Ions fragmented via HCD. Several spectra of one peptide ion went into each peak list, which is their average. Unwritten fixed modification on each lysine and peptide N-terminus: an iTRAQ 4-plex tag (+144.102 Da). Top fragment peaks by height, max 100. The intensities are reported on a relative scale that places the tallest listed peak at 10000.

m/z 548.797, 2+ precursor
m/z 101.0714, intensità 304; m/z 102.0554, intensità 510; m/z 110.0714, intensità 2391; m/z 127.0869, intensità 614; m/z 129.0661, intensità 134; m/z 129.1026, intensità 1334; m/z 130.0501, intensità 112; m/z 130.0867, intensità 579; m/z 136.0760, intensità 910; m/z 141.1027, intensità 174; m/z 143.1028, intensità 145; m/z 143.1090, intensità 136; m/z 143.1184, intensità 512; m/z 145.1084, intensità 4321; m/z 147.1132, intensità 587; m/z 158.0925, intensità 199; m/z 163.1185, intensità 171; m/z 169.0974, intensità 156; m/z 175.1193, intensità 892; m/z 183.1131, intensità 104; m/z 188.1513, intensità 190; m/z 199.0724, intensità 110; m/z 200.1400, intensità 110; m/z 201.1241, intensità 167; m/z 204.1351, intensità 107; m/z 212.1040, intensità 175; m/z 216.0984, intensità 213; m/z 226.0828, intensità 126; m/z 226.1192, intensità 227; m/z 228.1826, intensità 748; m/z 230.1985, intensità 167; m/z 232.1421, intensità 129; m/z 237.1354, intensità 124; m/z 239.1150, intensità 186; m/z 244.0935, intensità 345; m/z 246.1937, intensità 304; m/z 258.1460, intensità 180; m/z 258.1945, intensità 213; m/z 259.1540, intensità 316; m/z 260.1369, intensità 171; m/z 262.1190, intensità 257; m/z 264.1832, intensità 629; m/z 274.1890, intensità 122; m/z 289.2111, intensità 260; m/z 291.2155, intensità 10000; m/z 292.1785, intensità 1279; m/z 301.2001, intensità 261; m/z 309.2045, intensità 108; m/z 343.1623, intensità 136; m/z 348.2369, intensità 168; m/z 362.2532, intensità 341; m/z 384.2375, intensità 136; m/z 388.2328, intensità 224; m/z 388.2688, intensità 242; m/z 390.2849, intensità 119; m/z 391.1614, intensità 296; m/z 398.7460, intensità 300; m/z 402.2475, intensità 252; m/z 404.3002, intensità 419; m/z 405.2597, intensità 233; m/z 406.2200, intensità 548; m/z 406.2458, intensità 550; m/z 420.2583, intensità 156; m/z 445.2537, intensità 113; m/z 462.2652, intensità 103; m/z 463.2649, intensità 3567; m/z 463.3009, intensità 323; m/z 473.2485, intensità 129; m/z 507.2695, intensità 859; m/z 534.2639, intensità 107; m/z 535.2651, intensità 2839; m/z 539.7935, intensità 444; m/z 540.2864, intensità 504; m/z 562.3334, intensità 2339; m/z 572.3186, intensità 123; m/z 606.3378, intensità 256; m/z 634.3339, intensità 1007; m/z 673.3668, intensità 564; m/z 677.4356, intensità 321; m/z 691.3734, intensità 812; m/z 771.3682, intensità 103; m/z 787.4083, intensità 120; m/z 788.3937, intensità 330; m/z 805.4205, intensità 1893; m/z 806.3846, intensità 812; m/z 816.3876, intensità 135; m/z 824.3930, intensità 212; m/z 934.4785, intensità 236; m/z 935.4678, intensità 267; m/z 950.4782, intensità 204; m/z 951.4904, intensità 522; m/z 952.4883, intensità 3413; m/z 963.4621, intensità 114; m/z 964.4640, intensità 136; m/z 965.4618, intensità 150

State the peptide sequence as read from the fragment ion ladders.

Precursor m/z 548.797, charge 2+, neutral mass 1095.579 Da.

y series, read from the C-terminus, beginning at water plus a proton (19.018):
y1 291.2155: +272.1977 = K(+144.10)
y2 406.2458: +115.0303 = D
y3 463.2649: +57.0191 = G
y4 562.3334: +99.0685 = V
y6 805.4205: +243.0871 = maybe D + Q, or E + N, or G + W; order not shown
How far from the last y ion to MH+? 291.17 = F with the terminal +144.10

b ions read from the N-terminal end; the starting point is a proton (1.007):
b1 292.1785: +291.1712 = F with the terminal +144.10
b2 406.2200: +114.0415 = N
b3 535.2651: +129.0451 = E
b4 634.3339: +99.0688 = V
b6 806.3846: +172.0507 = maybe D + G; order not shown
Interval from the last b ion to the full peptide (MH+ less H2O): 272.19 = K(+144.10)

The peptide FNEVGDK is the match, with a theoretical mass of 1095.580 Da.

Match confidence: high, 99%
Peak labels: 291.2155 y1; 145.1084 tag ion; 463.2649 y3; 535.2651 b3; 562.3334 y4; 805.4205 y6; 292.1785 b1; 634.3339 b4; 507.2695 a3; 806.3846 b6; 264.1832 a1; 406.2458 y2; 406.2200 b2; 102.0554 imm. E; 540.2864 p-NH3(2+); 539.7935 p-H2O(2+); 244.0935 int NE; 606.3378 a4; 388.2328 y2-H2O; 216.0984 int NE-CO; 343.1623 int NEV; 226.0828 int NE-H2O; 274.1890 y1-NH3; 787.4083 y6-H2O; 445.2537 y3-H2O